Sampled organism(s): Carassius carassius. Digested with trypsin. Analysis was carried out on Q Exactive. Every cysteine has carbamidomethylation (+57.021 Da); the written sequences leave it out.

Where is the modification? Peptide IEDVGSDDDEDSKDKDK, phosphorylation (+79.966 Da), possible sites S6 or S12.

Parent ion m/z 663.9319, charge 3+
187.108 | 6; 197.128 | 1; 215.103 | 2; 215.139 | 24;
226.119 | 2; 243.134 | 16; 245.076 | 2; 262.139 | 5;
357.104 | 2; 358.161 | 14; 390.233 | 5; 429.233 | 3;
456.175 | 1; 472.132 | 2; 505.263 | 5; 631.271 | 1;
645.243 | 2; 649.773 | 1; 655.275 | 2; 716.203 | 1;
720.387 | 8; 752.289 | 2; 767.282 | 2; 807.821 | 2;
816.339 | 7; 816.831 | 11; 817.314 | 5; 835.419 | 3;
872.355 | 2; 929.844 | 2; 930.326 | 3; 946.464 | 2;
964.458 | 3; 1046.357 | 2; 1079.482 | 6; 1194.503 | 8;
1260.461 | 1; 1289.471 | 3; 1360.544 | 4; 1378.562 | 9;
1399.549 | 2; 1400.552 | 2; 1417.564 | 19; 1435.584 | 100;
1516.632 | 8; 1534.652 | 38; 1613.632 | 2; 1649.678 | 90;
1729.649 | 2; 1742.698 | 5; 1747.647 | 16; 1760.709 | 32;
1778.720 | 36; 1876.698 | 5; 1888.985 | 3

S6, not S12, is consistent with y6 at 720.387, y9 at 1079.482 and y10 at 1194.503. With the modification at S6, the peptide reads IEDVGS[Phospho]DDDEDSKDKDK.

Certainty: near certain
Peak assignments:
- y3-NH3²⁺, 187.108
- internal DV, 215.103
- a2, 215.139
- b2, 243.134
- internal ED, 245.076
- y2, 262.139
- b3, 358.161
- y3, 390.233
- y4, 505.263
- precursor-H3PO4³⁺, 631.271
- y11²⁺, 655.275
- y6, 720.387
- y13²⁺, 767.282
- y14-H2O²⁺, 807.821
- y7, 835.419
- y16-H2O²⁺, 929.844
- y16-NH3²⁺, 930.326
- y8, 964.458
- y9, 1079.482
- y10, 1194.503
- y12-H3PO4, 1378.562
- y13-H3PO4, 1435.584
- y14-H3PO4, 1534.652
- y15-H3PO4, 1649.678
- y15-H2O, 1729.649
- y15, 1747.647
- y16-H3PO4, 1778.720
- y16, 1876.698